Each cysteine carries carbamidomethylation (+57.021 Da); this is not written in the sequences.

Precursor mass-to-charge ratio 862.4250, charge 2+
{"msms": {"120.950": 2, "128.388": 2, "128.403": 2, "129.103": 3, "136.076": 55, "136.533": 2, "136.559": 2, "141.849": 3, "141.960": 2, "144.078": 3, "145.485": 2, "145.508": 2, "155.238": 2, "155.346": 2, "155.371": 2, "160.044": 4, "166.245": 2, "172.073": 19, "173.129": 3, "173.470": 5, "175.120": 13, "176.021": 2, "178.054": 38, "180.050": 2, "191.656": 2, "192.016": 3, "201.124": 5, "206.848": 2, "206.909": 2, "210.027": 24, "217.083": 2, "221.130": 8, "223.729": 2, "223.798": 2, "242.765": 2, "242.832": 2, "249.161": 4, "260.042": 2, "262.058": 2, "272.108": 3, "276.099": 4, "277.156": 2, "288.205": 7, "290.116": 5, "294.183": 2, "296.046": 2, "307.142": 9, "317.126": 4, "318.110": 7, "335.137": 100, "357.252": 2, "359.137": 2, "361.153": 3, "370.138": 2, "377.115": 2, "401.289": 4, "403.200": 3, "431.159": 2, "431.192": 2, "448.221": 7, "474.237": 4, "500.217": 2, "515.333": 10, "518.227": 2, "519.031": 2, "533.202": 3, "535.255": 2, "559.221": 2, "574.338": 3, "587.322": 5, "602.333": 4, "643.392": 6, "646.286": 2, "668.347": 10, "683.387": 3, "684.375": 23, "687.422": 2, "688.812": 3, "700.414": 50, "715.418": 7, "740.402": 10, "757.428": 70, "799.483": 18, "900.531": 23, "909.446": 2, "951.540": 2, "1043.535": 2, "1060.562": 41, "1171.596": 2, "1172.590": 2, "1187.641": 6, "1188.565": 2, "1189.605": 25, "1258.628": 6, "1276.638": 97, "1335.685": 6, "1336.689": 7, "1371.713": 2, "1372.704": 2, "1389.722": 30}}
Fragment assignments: 136.076 (imm Y), 144.078 (a2), 172.073 (b2), 173.129 (int. IS-CO), 175.120 (y1), 201.124 (int. IS), 217.083 (int. SE), 249.161 (int. YI-CO), 277.156 (int. YI), 288.205 (y2), 307.142 (a3), 317.126 (b3-H2O), 318.110 (b3-NH3), 335.137 (b3), 361.153 (int. CTV), 377.115 (int. SEC), 401.289 (y3), 431.192 (b4-NH3), 448.221 (b4), 515.333 (y4), 518.227 (b5-NH3), 535.255 (b5), 643.392 (y5), 646.286 (b6-H2O), 683.387 (y6-NH3), 700.414 (y6), 799.483 (y7), 900.531 (y8), 1043.535 (y9-NH3), 1060.562 (y9), 1171.596 (y10-H2O), 1172.590 (y10-H2O isotope), 1189.605 (y10), 1258.628 (y11-H2O), 1276.638 (y11), 1371.713 (y12-H2O), 1372.704 (y12-NH3), 1389.722 (y12)
Top hit: NGYISECTVGQNIIR
Assignment confidence: 99%
Other contenders: -
Molecular formula: C72H118N22O25S
Calculated mass: 1722.8359 Da
Error: -0.3 ppm
Intensity explained: 63%
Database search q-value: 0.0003
Measured neutral mass: 1722.835 Da
Residues whose order the peaks leave open: N1-G2

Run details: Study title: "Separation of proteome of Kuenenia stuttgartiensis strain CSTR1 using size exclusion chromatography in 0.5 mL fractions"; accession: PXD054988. Sample from Candidatus Kuenenia stuttgartensis. Sample conditions: run type: fraction series; strain: CSTR1; material: cell extract; extract: size exclusion fraction F3 (0.5 mL); fraction: F3. The sample was digested using trypsin. The instrument was Orbitrap Fusion, and the fragmentation method was HCD.